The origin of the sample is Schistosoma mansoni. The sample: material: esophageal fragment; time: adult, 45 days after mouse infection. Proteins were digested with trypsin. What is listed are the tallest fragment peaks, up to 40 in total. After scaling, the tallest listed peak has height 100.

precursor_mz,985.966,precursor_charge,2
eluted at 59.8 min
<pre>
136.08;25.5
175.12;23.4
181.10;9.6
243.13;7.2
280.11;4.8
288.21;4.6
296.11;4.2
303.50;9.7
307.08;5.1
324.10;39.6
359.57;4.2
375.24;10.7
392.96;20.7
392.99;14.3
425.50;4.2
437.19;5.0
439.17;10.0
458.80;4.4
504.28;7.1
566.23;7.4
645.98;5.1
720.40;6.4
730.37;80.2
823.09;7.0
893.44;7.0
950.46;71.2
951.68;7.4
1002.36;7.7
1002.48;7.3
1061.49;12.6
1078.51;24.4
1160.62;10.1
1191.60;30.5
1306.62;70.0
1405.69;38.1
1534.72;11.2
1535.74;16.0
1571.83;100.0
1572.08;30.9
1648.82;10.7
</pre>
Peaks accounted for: {"136.08": "imm Y", "175.12": "y1", "243.13": "internal IE", "288.21": "y2", "296.11": "a2", "324.10": "b2", "375.24": "y3", "437.19": "b3", "504.28": "y4", "566.23": "b4", "730.37": "y6", "893.44": "y7", "950.46": "y8", "1061.49": "y9-NH3", "1078.51": "y9", "1191.60": "y10", "1306.62": "y11", "1405.69": "y12", "1534.72": "y13"}
Match: YC(cam)IEVDLQGYPEESIR - 0.99
PTMs: carbamidomethylation on C2 | Intensity explained: 62% | Bond coverage: 13 of 15 | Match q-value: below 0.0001 | Species: Schistosoma mansoni | Order not shown by the fragments: Y1-C2, P11-E12